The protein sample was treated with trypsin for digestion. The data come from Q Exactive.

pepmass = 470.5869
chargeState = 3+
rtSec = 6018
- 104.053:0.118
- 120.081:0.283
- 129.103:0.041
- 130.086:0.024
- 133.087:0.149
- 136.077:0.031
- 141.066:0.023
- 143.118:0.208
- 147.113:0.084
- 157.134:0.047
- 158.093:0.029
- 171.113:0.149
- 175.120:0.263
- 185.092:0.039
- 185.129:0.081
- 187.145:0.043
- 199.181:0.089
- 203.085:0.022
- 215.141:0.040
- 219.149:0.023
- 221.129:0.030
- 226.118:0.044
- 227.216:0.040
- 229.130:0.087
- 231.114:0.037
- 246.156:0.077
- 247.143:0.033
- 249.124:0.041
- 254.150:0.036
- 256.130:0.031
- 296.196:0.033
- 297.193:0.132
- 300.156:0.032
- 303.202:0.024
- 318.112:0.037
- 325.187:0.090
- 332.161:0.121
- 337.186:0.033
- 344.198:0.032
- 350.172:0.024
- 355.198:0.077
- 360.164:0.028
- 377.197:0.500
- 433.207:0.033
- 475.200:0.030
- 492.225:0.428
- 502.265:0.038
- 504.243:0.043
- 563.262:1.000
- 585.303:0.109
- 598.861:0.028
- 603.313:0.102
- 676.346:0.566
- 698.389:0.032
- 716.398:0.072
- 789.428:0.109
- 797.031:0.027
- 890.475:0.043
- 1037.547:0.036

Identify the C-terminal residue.
R, arginine.

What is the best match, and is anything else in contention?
{"VATTFTIIADMAR": "99%"}

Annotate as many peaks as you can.
175.120: y1
246.156: y2
377.197: y3
492.225: y4
563.262: y5
676.346: y6
789.428: y7
890.475: y8
1037.547: y9
171.113: b2
158.093: y1-17
229.130: y2-17
475.200: y4-17
254.150: b3-18
355.198: b4-18
502.265: b5-18
603.313: b6-18
716.398: b7-18
143.118: a2
157.134: internal IA-28
185.129: internal IA
187.145: internal TI-28
203.085: internal MA
215.141: internal TI
221.129: internal TF-28
231.114: internal TF-18
249.124: internal TF
300.156: internal IAD
318.112: internal ADM
332.161: internal TTF-18
350.172: internal TTF
104.053: Imm-M
120.081: Imm-F

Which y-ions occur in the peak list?
y1, y2, y3, y4, y5, y6, y7, y8 and y9.